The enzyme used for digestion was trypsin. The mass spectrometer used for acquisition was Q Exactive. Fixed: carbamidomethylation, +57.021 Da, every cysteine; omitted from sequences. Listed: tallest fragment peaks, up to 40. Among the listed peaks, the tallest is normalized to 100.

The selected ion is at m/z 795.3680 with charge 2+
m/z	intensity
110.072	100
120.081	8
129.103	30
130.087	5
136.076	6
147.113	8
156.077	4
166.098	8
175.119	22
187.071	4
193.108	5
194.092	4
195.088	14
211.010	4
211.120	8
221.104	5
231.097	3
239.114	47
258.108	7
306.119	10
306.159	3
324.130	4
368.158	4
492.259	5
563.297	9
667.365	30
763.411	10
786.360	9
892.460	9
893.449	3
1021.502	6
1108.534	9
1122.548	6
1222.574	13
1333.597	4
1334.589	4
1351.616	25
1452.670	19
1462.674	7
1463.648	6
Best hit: HTENSEETVASVMR - 0.99
Chemical formula: C63H104N20O26S; Theoretical neutral mass: 1588.7151 Da; Mass error: +4.0 ppm; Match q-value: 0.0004; Observed mass: 1588.721 Da; Order not fixed by the main ion series: T8-V9, S11-V12
Ion assignments:
- 175.12: y1
- 306.16: y2
- 492.26: y4
- 563.30: y5
- 763.41: y7
- 892.46: y8
- 1021.50: y9
- 1108.53: y10
- 1222.57: y11
- 1351.62: y12
- 1452.67: y13
- 239.11: b2
- 368.16: b3
- 1333.60: y12-H2O
- 1334.59: y12-NH3
- 221.10: b2-H2O
- 211.12: a2
- 786.36: prec-H2O++
- 231.10: TE internal
- 110.07: immonium H